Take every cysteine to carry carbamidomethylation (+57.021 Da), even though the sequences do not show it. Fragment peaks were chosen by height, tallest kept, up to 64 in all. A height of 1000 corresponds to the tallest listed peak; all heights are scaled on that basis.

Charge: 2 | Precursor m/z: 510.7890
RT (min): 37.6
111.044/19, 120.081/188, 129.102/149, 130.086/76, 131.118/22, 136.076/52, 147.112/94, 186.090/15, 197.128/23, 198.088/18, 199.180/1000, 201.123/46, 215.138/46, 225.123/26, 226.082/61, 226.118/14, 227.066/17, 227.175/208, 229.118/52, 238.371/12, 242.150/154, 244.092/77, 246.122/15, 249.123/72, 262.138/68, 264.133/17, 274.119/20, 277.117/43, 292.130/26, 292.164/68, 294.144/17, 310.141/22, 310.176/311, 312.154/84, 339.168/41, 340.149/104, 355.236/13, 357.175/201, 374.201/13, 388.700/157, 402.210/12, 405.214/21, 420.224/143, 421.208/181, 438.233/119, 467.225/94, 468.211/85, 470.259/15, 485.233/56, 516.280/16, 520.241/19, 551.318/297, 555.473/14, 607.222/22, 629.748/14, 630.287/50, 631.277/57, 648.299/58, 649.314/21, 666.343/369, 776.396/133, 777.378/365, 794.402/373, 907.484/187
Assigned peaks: 129.10 -> y1-H2O, 130.09 -> y1-NH3, 136.08 -> Y immonium, 147.11 -> y1, 199.18 -> a2, 201.12 -> int(DI-CO), 227.18 -> b2, 229.12 -> int(DI), 242.15 -> int(LQ), 244.09 -> int(QD), 264.13 -> int(QY-CO), 292.13 -> int(QY), 292.16 -> y2-H2O, 310.18 -> y2, 355.24 -> b3, 357.18 -> int(LQD), 388.70 -> y6-H2O^2+, 405.21 -> int(IQY), 420.22 -> y3-H2O, 421.21 -> y3-NH3, 438.23 -> y3, 470.26 -> b4, 485.23 -> int(QDIQ), 520.24 -> int(DIQY), 551.32 -> y4, 649.31 -> y5-NH3, 666.34 -> y5, 776.40 -> y6-H2O, 777.38 -> y6-NH3, 794.40 -> y6, 907.48 -> y7
Assignment: ILQDIQYK
Posterior probability: 0.99
Error: -1.7 ppm | Bonds covered: 7 of 7 | Protein: Carbonic anhydrase-related protein (CA8, P35219) | Protein positions: 185-192 | Stretches of unproven order: none

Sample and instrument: Material from Homo sapiens was analysed. Fragmentation used: HCD.